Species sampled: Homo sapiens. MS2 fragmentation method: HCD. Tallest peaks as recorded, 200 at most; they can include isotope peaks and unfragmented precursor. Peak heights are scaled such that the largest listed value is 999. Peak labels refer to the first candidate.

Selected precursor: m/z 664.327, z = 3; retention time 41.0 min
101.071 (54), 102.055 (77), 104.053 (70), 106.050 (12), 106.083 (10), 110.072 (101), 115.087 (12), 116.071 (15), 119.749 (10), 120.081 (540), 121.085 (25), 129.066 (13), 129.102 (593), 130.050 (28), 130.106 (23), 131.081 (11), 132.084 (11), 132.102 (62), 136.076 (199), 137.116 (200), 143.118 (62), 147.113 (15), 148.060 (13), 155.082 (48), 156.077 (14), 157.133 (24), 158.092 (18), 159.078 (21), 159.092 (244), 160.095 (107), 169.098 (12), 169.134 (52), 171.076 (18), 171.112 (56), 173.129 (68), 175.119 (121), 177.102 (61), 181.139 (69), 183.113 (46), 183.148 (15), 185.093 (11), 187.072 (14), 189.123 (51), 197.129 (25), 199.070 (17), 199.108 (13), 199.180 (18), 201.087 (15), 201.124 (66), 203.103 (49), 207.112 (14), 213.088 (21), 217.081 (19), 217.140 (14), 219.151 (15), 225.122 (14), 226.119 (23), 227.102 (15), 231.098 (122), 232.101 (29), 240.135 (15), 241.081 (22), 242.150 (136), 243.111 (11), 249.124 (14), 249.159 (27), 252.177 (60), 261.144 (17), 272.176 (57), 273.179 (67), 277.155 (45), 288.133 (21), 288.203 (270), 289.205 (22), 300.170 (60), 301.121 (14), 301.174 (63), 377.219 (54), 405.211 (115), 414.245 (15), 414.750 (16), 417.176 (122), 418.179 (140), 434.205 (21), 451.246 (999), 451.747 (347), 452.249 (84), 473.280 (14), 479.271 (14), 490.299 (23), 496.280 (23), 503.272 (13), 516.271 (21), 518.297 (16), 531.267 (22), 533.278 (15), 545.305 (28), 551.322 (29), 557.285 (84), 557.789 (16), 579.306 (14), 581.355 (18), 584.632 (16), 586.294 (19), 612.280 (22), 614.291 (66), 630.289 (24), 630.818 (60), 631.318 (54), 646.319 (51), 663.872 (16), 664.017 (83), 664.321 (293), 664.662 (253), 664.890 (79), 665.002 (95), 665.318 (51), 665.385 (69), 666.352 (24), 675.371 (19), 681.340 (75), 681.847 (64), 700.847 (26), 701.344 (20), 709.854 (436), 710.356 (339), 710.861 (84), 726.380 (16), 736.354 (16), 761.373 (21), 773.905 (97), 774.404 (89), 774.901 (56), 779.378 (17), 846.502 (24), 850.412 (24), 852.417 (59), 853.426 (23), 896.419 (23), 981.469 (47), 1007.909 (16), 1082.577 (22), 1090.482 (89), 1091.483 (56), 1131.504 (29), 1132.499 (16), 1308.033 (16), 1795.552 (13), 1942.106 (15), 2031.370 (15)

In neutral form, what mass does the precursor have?
By the relation M = (m/z − 1.00728) × 3, M is 1989.959 Da.

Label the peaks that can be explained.
Q immonium 101.071, E immonium 102.055, F immonium 120.081, F immonium 13C 121.085, y(1)-NH3 158.092, y(1) 175.119, a(2) 213.088, b(2) 241.081, y(2) 288.203, y(2) 13C 289.205, y(7)++ 451.246, y(7)++ 13C 451.747, y(7)++ 13C2 452.249, y(4) 545.305, y(9)++ 557.285, y(9)++ 13C 557.789, b(6)-H2O 612.280, b(6) 630.289, y(10)++ 630.818, y(10)++ 13C 631.318, parent+++ 664.321, parent+++ 13C 664.662, parent+++ 13C2 665.002, y(11)++ 681.340, y(11)++ 13C 681.847, y(12)-H2O++ 700.847, y(12)-H2O++ 13C 701.344, y(12)++ 709.854, y(12)++ 13C 710.356, y(12)++ 13C2 710.861, y(13)++ 773.905, y(13)++ 13C 774.404, y(13)++ 13C2 774.901, b(10) 1090.482, b(10) 13C 1091.483

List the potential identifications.
[Gln->pyro-Glu]-QEGFKGTFPDAREQEIR (near certain)

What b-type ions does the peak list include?
b2, b6 and b10.